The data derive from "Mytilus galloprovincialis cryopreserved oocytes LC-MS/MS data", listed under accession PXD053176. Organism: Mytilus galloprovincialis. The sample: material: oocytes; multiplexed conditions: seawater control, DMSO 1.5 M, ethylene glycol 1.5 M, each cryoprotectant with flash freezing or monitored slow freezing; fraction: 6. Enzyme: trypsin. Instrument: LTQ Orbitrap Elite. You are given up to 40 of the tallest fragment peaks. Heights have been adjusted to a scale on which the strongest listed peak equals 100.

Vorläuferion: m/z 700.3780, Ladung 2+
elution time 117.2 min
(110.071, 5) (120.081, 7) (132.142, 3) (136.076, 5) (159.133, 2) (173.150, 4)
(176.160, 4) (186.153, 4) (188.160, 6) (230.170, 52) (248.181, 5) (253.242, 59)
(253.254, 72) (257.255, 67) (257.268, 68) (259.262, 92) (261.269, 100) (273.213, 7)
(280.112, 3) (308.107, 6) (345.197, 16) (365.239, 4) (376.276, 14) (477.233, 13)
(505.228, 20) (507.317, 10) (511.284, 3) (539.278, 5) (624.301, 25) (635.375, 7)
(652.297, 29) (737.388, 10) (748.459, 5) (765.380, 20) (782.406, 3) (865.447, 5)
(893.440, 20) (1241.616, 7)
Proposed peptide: [+229.1629]-DC[+57.0215]FLQMK[+229.1629] (confidence 99%)
Precursor error: +0.7 ppm
Intensity explained: 32%
Precursor neutral mass: 1398.741 Da
Order not fixed by the main ion series: none
Peak identities: cleaved tag at 230.170; b3 at 652.297; a3 at 624.301; b2 at 505.228; b5 at 893.440; b4 at 765.380; b1 at 345.197; y1 at 376.276; a2 at 477.233; y2 at 507.317; a4 at 737.388; F immonium at 120.081; y3 at 635.375; y4 at 748.459; a5 at 865.447